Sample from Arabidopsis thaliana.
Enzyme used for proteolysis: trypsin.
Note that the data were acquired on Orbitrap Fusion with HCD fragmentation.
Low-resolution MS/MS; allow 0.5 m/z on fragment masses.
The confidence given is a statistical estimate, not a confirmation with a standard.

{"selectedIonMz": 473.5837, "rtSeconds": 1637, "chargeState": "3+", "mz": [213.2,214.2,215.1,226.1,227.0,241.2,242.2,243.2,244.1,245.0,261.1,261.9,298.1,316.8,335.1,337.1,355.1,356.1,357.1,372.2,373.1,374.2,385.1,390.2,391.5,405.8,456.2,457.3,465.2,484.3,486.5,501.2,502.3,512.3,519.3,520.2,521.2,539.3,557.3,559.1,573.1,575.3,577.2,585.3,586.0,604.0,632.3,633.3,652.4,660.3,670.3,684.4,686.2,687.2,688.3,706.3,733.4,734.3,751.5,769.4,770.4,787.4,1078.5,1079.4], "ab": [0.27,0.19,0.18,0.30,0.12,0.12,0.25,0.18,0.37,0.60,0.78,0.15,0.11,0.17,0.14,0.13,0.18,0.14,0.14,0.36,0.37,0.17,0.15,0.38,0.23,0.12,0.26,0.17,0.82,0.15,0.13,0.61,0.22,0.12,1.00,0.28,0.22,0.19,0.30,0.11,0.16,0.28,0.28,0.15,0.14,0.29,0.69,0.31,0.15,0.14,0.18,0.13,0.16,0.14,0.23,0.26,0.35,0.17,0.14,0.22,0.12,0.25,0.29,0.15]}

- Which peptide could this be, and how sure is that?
  VLKDETTIEENK
ID confidence: very high, 99%

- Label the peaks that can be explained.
  b2 213.2
y2-17 244.1
y2 261.1
y5^2+ 316.8
y3-18 372.2
y3-17 373.1
y3 390.2
b4 456.2
y4-18 501.2
y4-18 13C 502.3
y4 519.3
y4 13C 520.2
a5 557.3
b5 585.3
y10^2+ 604.0
y5 632.3
y5 13C 633.3
y11^2+ 660.3
y6 733.4
y6 13C 734.3
b7-18 769.4
b7-18 13C 770.4
b7 787.4
y9 1078.5
y9 13C 1079.4

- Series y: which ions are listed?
  y2, y3, y4, y5, y6, y9, y10 and y11.

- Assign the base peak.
  The peak at m/z 519.3 is the ion y4, which here means the last 4 residues (EENK), charge 1+.

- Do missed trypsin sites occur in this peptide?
  1 missed, following K3.

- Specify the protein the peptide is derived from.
  Ubiquitin receptor RAD23c (RAD23C, Q84L31), residues 52 to 63; number of other genes with the same peptide: 2.